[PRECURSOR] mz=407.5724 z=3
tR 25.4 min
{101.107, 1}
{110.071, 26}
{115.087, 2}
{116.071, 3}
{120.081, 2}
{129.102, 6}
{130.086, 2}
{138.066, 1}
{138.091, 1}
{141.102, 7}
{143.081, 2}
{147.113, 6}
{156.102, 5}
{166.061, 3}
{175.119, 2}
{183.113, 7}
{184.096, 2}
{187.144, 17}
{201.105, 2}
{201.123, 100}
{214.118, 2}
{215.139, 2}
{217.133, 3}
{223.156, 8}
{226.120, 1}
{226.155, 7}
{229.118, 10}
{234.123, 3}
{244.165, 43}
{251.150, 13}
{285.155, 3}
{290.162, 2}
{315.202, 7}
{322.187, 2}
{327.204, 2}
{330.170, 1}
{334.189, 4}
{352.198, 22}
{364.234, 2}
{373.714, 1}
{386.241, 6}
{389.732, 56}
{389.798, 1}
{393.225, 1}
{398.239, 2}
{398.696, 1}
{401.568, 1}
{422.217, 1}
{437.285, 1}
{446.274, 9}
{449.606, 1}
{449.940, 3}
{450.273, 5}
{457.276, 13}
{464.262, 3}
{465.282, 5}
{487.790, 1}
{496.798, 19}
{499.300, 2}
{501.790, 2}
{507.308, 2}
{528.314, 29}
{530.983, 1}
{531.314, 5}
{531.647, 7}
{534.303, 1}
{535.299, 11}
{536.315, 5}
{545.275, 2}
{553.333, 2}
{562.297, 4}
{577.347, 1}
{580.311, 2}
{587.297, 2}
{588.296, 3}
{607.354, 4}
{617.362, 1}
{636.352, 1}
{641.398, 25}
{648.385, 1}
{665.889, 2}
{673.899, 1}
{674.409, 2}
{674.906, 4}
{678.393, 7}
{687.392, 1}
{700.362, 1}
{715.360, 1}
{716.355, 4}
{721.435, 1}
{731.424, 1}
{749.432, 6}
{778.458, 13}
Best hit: DLTLHIAAAAPK [very strong]
Modifications: none
Chemical formula: C55H93N15O16
Precursor mass error: +2.4 ppm
Backbone bonds with an ion: 10 of 11
Organism: Akkermansia muciniphila
Neutral mass: 1219.695 Da
Order not fixed by the main ion series: D1-L2
Fragment matches: 147.113 is y1 +K; 244.165 is y2 +P; 315.202 is y3 +A; 386.241 is y4 +A; 457.276 is y5 +A; 528.314 is y6 +A; 641.398 is y7 +I; 778.458 is y8 +H; 389.732 is y8 2+; 446.274 is y9 2+ +L; 496.798 is y10 2+ +T; 229.118 is b2 +DL; 330.170 is b3 +T; 580.311 is b5 +LH; 129.102 is y1-H2O; 130.086 is y1-NH3; 226.155 is y2-H2O; 487.790 is y10-H2O 2+; 562.297 is b5-H2O; 373.714 is b7-H2O 2+; 201.123 is a2; 401.568 is precursor-H2O 3+; 115.087 is internal AA-CO; 143.081 is internal AA; 187.144 is internal LT-CO; 214.118 is internal AAA; 215.139 is internal LT; 223.156 is internal LH-CO; 251.150 is internal LH; 285.155 is internal AAAA; 322.187 is internal HIA; 327.204 is internal IAAA; 334.189 is internal TLH-H2O; 352.198 is internal TLH; 364.234 is internal LHI; 393.225 is internal HIAA; 465.282 is internal LTLH; 101.107 is imm K; 110.071 is imm H

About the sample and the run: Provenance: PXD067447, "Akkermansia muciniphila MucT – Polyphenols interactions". The sample was sourced from Akkermansia muciniphila ATCC BAA-835. Sample conditions: strain: MucT (ATCC BAA-835); material: cells; medium: basal medium; treatment: vehicle control; time: 21 h. The proteins underwent trypsin digestion. Precursors were fragmented using HCD; instrument: Orbitrap Exploris 480.